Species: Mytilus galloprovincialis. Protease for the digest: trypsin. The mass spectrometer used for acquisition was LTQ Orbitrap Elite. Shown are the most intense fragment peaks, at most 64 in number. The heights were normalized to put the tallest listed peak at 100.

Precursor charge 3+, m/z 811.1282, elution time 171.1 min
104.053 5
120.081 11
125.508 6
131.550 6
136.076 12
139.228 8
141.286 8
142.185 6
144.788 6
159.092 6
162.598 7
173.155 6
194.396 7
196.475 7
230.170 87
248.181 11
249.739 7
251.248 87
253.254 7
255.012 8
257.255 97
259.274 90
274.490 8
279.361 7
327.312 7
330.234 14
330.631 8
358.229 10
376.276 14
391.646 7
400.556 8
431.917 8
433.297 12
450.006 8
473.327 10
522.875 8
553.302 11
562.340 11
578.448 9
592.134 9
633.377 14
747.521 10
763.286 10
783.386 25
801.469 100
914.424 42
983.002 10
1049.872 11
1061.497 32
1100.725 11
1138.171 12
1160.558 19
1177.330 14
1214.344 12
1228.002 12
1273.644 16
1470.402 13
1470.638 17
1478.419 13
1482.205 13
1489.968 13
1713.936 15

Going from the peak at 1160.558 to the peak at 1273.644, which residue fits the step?
The observed gap, 113.086, agrees with the residue mass of leucine or isoleucine (L/I), 113.084.

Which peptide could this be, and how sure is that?
  (tmt)-QYFDMFVLK(tmt)PAAEGK(tmt), probability 99%

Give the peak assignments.
376.276 y1 +K(tmt), 433.297 y2 +G, 562.340 y3 +E, 633.377 y4 +A, 801.469 y6 +PA, 358.229 b1 +(tmt)-Q, 783.386 b4 +YFD, 914.424 b5 +M, 1061.497 b6 +F, 1160.558 b7 +V, 1273.644 b8 +L, 330.234 a1, 104.053 imm. M, 120.081 imm. F, 136.076 imm. Y, 230.170 tag ion